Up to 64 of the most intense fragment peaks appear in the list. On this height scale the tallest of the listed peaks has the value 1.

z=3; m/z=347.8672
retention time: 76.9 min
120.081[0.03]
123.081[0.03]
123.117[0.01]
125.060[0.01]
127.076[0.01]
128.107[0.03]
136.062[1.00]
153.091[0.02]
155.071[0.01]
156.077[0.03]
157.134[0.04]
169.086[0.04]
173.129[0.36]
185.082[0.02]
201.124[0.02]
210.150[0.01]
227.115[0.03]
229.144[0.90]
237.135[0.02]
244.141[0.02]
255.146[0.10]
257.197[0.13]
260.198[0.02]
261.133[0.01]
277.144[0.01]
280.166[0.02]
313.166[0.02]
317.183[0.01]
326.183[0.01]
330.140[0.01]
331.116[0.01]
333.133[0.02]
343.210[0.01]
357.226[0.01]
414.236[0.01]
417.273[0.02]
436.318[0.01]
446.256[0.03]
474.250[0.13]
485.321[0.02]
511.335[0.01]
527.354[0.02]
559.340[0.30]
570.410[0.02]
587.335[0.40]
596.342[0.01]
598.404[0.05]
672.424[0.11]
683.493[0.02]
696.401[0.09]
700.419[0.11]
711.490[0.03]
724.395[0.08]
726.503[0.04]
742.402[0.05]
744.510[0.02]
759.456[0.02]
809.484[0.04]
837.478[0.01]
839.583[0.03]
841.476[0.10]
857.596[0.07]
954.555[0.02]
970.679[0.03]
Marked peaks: 255.146 = y2, 841.476 = y7, 954.555 = y8, 201.124 = b2, 237.135 = y2-H2O, 173.129 = a2
Assignment: SLSRVMIHV
How sure: 0.85
Modifications: none; Formula: C45H80N14O12S; Error: -0.3 ppm; Intensity explained: 12%; Bonds covered: 3 of 8; Protein's organism: Homo sapiens; Stretches of unproven order: S3-I7, H8-V9

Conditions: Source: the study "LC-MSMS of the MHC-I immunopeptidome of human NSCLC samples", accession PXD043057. Sample species: Homo sapiens. Recorded for this sample: material: lung tumor tissue; clinical group: non-small cell lung carcinoma; extract: MHC class I immunoprecipitation (W6/32), eluted peptides. The peptides went into the measurement without being digested by a protease. Instrument: orbitrap.